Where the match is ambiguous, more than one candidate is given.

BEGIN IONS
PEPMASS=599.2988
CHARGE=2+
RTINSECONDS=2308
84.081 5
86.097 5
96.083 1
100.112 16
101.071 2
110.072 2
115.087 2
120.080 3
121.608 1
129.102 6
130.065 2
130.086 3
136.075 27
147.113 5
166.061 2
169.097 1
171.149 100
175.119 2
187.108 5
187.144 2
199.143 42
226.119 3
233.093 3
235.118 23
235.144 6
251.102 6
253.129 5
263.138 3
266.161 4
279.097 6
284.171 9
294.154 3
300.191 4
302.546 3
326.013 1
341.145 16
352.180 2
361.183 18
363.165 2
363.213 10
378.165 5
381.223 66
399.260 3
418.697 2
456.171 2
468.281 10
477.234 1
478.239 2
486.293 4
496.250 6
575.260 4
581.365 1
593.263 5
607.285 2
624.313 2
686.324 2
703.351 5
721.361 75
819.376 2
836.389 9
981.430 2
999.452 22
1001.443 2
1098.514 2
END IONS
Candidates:
1. VVYDPQDPHK | 99%
Mods: none
Formula: C54H80N14O17
Theoretical neutral mass: 1196.5826 Da
Error: +0.4 ppm
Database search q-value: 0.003
Precursor neutral mass: 1196.583 Da
Peaks accounted for:
147.11  y1
284.17  y2
381.22  y3
496.25  y4
624.31  y5
721.36  y6
361.18  y6^2
836.39  y7
418.70  y7^2
999.45  y8
1098.51  y9
199.14  b2
477.23  b4
129.10  y1-H2O
130.09  y1-NH3
266.16  y2-H2O
363.21  y3-H2O
478.24  y4-H2O
607.29  y5-NH3
703.35  y6-H2O
352.18  y6-H2O^2
171.15  a2
226.12  int PQ
235.12  int PH
235.14  int VY-CO
251.10  int YD-CO
263.14  int VY
279.10  int YD
341.15  int DPQ
378.17  int VYD
456.17  int DPQD
575.26  int PQDPH
84.08  imm. K-NH3
101.07  imm. Q
110.07  imm. H
136.08  imm. Y

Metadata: Taxonomy: Coriolopsis gallica. Conditions of this sample: strain: CLBE55 (BRFM 3473); material: culture supernatant (secretome); medium: M7 medium with 300 µM CuSO4. Protease for the digest: trypsin. The spectra were recorded on Q Exactive HF.